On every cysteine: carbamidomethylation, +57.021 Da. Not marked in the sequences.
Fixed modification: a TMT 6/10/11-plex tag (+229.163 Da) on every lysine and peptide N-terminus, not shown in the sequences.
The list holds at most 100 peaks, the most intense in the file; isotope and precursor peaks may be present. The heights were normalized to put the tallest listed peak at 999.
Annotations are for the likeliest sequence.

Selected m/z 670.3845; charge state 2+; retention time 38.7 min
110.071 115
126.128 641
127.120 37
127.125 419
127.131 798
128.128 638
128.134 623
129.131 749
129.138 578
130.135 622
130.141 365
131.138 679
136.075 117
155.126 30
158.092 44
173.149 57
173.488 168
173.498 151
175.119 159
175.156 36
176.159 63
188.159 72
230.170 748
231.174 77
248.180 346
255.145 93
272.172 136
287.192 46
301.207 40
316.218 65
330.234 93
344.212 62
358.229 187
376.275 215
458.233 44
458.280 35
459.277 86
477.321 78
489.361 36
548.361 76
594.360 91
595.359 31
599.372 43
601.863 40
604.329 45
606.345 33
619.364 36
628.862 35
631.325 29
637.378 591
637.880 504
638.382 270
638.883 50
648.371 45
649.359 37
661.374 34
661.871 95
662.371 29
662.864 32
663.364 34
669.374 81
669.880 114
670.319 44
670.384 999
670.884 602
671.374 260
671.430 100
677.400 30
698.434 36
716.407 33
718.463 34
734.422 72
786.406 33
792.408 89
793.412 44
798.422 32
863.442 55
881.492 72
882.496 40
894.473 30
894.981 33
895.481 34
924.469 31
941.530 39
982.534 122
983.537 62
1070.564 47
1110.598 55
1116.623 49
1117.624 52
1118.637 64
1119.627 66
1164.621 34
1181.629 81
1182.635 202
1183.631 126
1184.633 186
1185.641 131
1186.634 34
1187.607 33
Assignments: 376.275 [y1], 477.321 [y2], 548.361 [y3], 677.400 [y4], 734.422 [y5], 881.492 [y6], 982.534 [y7], 358.229 [b1], 459.277 [b2], 606.345 [b3], 663.364 [b4], 792.408 [b5], 863.442 [b6], 716.407 [y5-H2O], 330.234 [a1], 661.374 [parent-H2O^2], 661.871 [parent-NH3^2], 670.384 [parent^2], 230.170 [cleaved tag], 126.128 [reporter ion], 127.120 [reporter ion], 127.125 [reporter ion], 127.131 [reporter ion], 128.128 [reporter ion], 128.134 [reporter ion], 129.131 [reporter ion], 129.138 [reporter ion], 130.135 [reporter ion], 130.141 [reporter ion], 131.138 [reporter ion], 231.174 [cleaved tag isotope], 662.371 [parent-NH3^2 isotope], 670.884 [parent^2 isotope], 793.412 [b5 isotope], 882.496 [y6 isotope], 983.537 [y7 isotope]
Candidate: QTFGEATK
Posterior probability: 0.99
Not ruled out: n/a
PTMs: only the fixed ones; Molecular formula: C54[13C]8H100N12[15N]2O18; Calculated mass: 1338.7549 Da; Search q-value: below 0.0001

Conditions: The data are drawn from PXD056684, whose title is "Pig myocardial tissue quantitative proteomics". The sample originates from Sus scrofa domesticus. The study asks how low cumulative doses of doxorubicin affect the myocardium of pigs with pre-existing left ventricular pressure overload from aortic banding. Sixteen pigs were split into control, doxorubicin, banding and banding plus doxorubicin groups, and the heart tissue was analysed by TMT10plex quantitative proteomics, with groups mixed within each multiplex run. Recorded for this sample: strain: Large White; material: myocardial tissue. The protein sample was treated with trypsin for digestion. Setup: Orbitrap Fusion, HCD.